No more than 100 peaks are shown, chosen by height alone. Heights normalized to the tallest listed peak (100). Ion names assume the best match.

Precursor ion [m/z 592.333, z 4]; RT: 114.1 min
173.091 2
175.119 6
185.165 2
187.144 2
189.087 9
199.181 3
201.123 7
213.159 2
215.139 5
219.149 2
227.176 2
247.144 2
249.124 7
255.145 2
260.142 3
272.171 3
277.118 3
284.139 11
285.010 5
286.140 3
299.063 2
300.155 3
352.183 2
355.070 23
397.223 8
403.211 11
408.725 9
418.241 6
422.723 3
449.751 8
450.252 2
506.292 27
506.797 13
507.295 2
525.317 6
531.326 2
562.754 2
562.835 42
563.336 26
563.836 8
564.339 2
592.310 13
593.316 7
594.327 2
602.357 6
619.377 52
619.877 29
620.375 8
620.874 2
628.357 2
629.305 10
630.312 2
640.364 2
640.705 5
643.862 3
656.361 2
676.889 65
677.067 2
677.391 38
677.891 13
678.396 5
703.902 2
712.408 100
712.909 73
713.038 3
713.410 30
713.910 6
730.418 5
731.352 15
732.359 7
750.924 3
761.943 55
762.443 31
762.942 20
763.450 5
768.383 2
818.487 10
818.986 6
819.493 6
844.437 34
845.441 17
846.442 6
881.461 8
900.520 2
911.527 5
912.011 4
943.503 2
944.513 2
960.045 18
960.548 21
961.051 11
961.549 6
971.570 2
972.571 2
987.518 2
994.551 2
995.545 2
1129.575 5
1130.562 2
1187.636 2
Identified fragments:
m/z 175.119: y1 +R
m/z 272.171: y2 +P
m/z 403.211: y3 +M
m/z 629.305: y5 +PE
m/z 449.751: y7 2+ +LR
m/z 506.292: y8 2+ +I
m/z 562.835: y9 2+ +L
m/z 619.377: y10 2+ +L
m/z 676.889: y11 2+ +D
m/z 712.408: y12 2+ +A
m/z 761.943: y13 2+ +V
m/z 818.487: y14 2+ +L
m/z 911.527: y15 2+ +W
m/z 960.045: y16 2+ +P
m/z 640.364: y16 3+
m/z 189.087: b2 +TS
m/z 731.352: b6
m/z 844.437: b7 +L
m/z 422.723: b7 2+
m/z 943.503: b8 +V
m/z 1129.575: b10 +AD
m/z 255.145: y2-NH3
m/z 768.383: y6-NH3
m/z 881.461: y7-NH3
m/z 994.551: y8-NH3
m/z 703.902: y12-NH3 2+
m/z 185.165: internal LV-CO
m/z 199.181: internal LL-CO
m/z 213.159: internal LV
m/z 227.176: internal LL
m/z 260.142: internal MK
m/z 284.139: internal PW
m/z 286.140: internal VAD
m/z 300.155: internal ADL
m/z 397.223: internal PWL
m/z 525.317: internal KPWL
m/z 450.252: y7 2+ isotope
m/z 506.797: y8 2+ isotope
m/z 507.295: y8 2+ 2nd isotope
m/z 563.336: y9 2+ isotope
m/z 563.836: y9 2+ 2nd isotope
m/z 564.339: y9 2+ 3rd isotope
m/z 619.877: y10 2+ isotope
m/z 620.375: y10 2+ 2nd isotope
m/z 620.874: y10 2+ 3rd isotope
m/z 630.312: y5 isotope
m/z 677.391: y11 2+ isotope
m/z 677.891: y11 2+ 2nd isotope
m/z 678.396: y11 2+ 3rd isotope
m/z 712.909: y12 2+ isotope
m/z 713.410: y12 2+ 2nd isotope
m/z 713.910: y12 2+ 3rd isotope
m/z 732.359: b6 isotope
m/z 762.443: y13 2+ isotope
m/z 762.942: y13 2+ 2nd isotope
m/z 763.450: y13 2+ 3rd isotope
m/z 818.986: y14 2+ isotope
m/z 819.493: y14 2+ 2nd isotope
m/z 845.441: b7 isotope
m/z 846.442: b7 2nd isotope
m/z 944.513: b8 isotope
m/z 960.548: y16 2+ isotope
m/z 961.051: y16 2+ 2nd isotope
m/z 961.549: y16 2+ 3rd isotope
ID: TSMKPWLVADLLILRPEMPR
Estimated confidence: 99%
Close rivals: none close
Mods: none
Calculated monoisotopic mass: 2365.3014 Da
Intensity explained: 86%
Cleavages seen: 15 of 19
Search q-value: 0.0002
Measured neutral mass: 2365.303 Da

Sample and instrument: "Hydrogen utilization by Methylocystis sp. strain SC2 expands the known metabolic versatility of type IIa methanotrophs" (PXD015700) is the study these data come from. Sample organism: Methylocystis hydrogenophila. Recorded for this sample: strain: SC2; material: cells. Proteins were subjected to digestion with trypsin. Acquisition was done on Q Exactive.